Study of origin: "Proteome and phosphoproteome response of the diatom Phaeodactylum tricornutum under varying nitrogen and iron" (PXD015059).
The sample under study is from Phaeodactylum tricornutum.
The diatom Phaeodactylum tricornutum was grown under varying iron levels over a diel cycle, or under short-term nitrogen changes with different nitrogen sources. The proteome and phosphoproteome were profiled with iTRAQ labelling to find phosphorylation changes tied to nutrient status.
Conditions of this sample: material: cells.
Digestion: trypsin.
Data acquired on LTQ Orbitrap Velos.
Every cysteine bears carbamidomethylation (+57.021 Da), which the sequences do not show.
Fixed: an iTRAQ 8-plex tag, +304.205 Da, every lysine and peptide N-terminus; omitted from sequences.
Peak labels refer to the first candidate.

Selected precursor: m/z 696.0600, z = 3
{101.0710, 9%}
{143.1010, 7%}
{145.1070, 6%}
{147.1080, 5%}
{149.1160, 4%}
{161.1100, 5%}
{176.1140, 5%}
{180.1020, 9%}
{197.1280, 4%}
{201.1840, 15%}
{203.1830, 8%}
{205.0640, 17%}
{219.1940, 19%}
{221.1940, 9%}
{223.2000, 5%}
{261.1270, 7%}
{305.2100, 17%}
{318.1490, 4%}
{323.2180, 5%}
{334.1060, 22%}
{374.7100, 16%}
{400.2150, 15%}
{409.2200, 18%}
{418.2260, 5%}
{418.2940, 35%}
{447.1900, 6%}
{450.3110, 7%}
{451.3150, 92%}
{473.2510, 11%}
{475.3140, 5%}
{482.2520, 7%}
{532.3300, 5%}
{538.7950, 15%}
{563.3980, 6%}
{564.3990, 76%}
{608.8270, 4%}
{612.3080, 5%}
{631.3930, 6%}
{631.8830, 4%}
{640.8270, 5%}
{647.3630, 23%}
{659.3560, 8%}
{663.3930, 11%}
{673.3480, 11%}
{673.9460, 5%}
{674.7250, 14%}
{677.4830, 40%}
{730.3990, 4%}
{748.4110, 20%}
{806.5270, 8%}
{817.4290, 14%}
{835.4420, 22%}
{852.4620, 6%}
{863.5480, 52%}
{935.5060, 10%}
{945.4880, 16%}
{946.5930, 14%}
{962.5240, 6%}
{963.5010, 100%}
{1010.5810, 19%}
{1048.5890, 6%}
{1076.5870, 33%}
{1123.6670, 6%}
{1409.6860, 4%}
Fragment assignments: 963.5010 (b7), 451.3150 (y1), 564.3990 (y2), 863.5480 (y5), 677.4830 (y3), 418.2940 (b1), 1076.5870 (b8), 647.3630 (b4), 334.1060 (int(M[+15.9949]GE)), 835.4420 (b6), 748.4110 (b5), 1010.5810 (y6), 305.2100 (tag ion), 205.0640 (int(M[+15.9949]G)), 945.4880 (b7-H2O), 817.4290 (b6-H2O), 674.7250 (precursor-CH4SO^3), 935.5060 (a7), 101.0710 (Imm-Q), 806.5270 (y4), 261.1270 (int(IM[+15.9949])), 447.1900 (int(IM[+15.9949]GE)), 1048.5890 (a8), 1123.6670 (y7), 475.3140 (b2), 532.3300 (b3), 1409.6860 (b11), 730.3990 (b5-H2O), 318.1490 (int(IM[+15.9949]G))
Candidate: IGGDTSQIM[+15.9949]GELLK (99%)
Calculated mass: 2085.1601 Da; Precursor mass error: -0.9 ppm; Bond coverage: 13 of 13; Protein match: V-type proton ATPase subunit (PHATR_21030, B5Y3H8)